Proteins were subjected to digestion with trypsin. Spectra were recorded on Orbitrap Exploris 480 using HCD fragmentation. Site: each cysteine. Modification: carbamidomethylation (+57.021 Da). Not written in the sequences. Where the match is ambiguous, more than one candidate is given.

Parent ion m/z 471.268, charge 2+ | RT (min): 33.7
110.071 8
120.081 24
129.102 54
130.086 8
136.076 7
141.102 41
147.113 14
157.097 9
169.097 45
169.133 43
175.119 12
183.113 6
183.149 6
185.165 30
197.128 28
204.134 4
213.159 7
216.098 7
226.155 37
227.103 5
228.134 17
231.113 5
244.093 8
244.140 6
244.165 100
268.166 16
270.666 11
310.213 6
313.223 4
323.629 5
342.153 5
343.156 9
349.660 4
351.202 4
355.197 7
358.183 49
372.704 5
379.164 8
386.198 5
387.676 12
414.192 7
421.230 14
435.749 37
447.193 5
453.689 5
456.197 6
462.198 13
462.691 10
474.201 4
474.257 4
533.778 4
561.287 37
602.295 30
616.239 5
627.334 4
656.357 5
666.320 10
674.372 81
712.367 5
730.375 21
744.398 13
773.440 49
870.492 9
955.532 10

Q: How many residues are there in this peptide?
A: It contains 9 residues.

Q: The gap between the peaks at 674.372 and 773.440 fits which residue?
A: A residue mass of 99.068, that of valine (V), matches the observed gap of 99.068.

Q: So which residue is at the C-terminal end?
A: Lysine, i.e. K.

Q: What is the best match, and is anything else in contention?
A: APVLSTEPK (confident)

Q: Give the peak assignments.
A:
- y1-H2O, 129.102
- y1-NH3, 130.086
- a2, 141.102
- y1, 147.113
- b2, 169.097
- internal-PV-CO, 169.133
- internal-VL-CO, 185.165
- internal-PV, 197.128
- internal-VL, 213.159
- y2-H2O, 226.155
- internal-EP, 227.103
- y2, 244.165
- b3, 268.166
- internal-PVL, 310.213
- y3-H2O, 355.197
- y8(2+), 435.749
- y4, 474.257
- y5, 561.287
- internal-PVLSTE, 627.334
- y6-H2O, 656.357
- y6, 674.372
- y7, 773.440
- y8, 870.492

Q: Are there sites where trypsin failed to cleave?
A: Missed cleavages: none.